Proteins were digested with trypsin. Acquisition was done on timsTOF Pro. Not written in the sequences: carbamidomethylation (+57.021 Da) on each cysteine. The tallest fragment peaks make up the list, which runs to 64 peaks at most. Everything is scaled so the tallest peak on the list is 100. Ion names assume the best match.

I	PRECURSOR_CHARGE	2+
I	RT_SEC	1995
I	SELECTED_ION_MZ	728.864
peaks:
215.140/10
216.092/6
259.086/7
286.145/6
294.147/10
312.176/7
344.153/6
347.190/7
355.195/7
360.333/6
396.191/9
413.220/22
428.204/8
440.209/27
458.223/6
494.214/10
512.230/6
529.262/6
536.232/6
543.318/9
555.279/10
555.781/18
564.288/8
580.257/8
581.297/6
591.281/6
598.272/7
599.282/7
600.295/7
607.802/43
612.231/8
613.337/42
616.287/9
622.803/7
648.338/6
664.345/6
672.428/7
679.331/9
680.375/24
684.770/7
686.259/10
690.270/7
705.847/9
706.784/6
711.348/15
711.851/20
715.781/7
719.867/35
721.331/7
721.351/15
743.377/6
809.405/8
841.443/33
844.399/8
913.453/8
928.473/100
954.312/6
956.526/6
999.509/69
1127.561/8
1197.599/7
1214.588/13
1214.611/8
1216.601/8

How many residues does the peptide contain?
The peptide has 13 residues.

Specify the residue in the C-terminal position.
It is arginine (R).

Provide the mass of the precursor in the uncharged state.
Using (m/z − 1.00728) × 2, the mass is 1455.713 Da.

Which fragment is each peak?
928.473 y8 | 999.509 y9 | 607.802 y11(2+) | 613.337 y5 | 719.867 prec-18(2+) | 841.443 y7 | 440.209 b4-18 | 413.220 y3 | 555.781 y10-17(2+) | 711.348 b7-18 | 215.140 a2 | 555.279 y10-18(2+) | 616.287 b6 | 396.191 y3-17 | 844.399 b8 | 1214.611 y11 | 564.288 y10(2+) | 1127.561 y10 | 599.282 y11-17(2+) | 312.176 y2 | 598.272 b6-18 | 512.230 b5-17 | 458.223 b4 | 664.345 y12(2+) | 529.262 b5

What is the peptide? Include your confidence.
ELSQASLDSITHR, 99%

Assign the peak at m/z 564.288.
m/z 564.288 corresponds to y10(2+), i.e. the last 10 residues (QASLDSITHR), charge 2+.

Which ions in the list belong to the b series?
b4, b5, b6 and b8.